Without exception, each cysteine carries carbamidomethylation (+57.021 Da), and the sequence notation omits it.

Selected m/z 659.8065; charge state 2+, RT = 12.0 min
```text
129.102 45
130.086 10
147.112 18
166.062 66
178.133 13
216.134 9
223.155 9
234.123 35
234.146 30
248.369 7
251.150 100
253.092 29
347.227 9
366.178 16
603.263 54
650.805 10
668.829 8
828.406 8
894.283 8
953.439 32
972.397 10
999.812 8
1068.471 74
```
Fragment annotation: 147.112 -> y1 +K | 234.146 -> y2 +S | 347.227 -> y3 +L | 953.439 -> y9 | 1068.471 -> y10 +D | 603.263 -> y11^2 +H | 251.150 -> b2 +IH | 366.178 -> b3 +D | 972.397 -> b9 | 129.102 -> y1-18 | 130.086 -> y1-17 | 216.134 -> y2-18 | 223.155 -> a2 | 650.805 -> precursor-18^2 | 253.092 -> int(HD)
Proposed sequence: IHDSNCSGTLSK
Assignment confidence: high, 99%
Also possible: none
Molecular formula: C52H87N17O21S; Error: +0.1 ppm; Matched intensity: 75%; Cleavages seen: 6 of 11; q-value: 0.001; Protein's organism: Dictyostelium discoideum; Measured neutral mass: 1317.598 Da; Residues the ladder does not order: S4-T9

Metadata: This one is from Dictyostelium discoideum. O-fucosylated proteins of Dictyostelium discoideum slugs were captured by immunoprecipitation with anti-O-Ser-fucose antibodies. Wild-type AX3 was compared with a spy knockout lacking the O-fucosyltransferase, using three biological replicates with three technical replicates each. Sample conditions: strain: AX3; genotype: wild type; treatment: immunoprecipitation with anti-O-Ser-fucose antibody; extract: anti-FOS immunoprecipitate. The peptides come from proteins digested with trypsin. Which instrument and fragmentation? Q Exactive Plus and HCD.